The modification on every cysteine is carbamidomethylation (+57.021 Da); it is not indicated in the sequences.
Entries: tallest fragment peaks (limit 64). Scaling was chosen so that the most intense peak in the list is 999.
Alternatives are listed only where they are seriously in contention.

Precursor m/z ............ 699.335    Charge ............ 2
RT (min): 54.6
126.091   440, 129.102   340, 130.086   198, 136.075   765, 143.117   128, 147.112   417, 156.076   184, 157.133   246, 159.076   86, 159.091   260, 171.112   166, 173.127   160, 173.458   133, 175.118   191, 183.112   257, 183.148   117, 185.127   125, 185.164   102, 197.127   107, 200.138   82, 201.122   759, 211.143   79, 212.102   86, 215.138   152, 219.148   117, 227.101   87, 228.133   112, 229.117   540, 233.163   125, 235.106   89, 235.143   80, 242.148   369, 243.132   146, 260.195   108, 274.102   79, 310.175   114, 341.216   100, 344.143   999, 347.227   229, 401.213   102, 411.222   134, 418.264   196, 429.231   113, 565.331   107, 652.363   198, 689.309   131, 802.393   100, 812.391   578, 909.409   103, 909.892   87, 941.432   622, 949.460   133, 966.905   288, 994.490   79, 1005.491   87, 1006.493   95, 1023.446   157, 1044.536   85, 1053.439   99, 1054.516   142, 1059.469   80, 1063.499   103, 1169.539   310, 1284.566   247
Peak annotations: 147.112 (y1); 260.195 (y2); 347.227 (y3); 418.264 (y4); 565.331 (y5); 652.363 (y6); 812.391 (y7); 941.432 (y8); 1054.516 (y9); 1169.539 (y10); 1284.566 (y11); 229.117 (b2); 344.143 (b3); 129.102 (y1-H2O); 130.086 (y1-NH3); 201.122 (a2); 159.076 (internal AS); 215.138 (internal LE-CO); 235.106 (internal SF); 243.132 (internal LE)
Leading candidate: LDDLECSFASLK - secure, 99%
Modifications: only the fixed ones | Chemical formula: C60H96N14O22S | Intensity explained: 49% | Cleavages seen: 11 of 11 | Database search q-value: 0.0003 | Observed mass: 1396.655 Da

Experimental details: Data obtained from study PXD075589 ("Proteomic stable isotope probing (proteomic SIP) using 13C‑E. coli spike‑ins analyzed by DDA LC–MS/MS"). Benchmarking of proteomic stable isotope probing: peptides from E. coli grown with defined 13C enrichment (2%, 5%, 50%) were spiked into mouse fecal microbiome peptides at 10:1 or 100:1 ratios, in triplicate. The aim was to assess detection and atom% quantification of labeled peptides in a complex community background. The sample: organism: mouse gut microbiome with Escherichia coli spike-in; material: feces peptides spiked with E. coli peptides; treatment: 13C-labeled E. coli peptide spike-in; dose: 50 atom% 13C. Digestion was done with trypsin. Spectra were acquired by HCD fragmentation; the instrument was Orbitrap Fusion.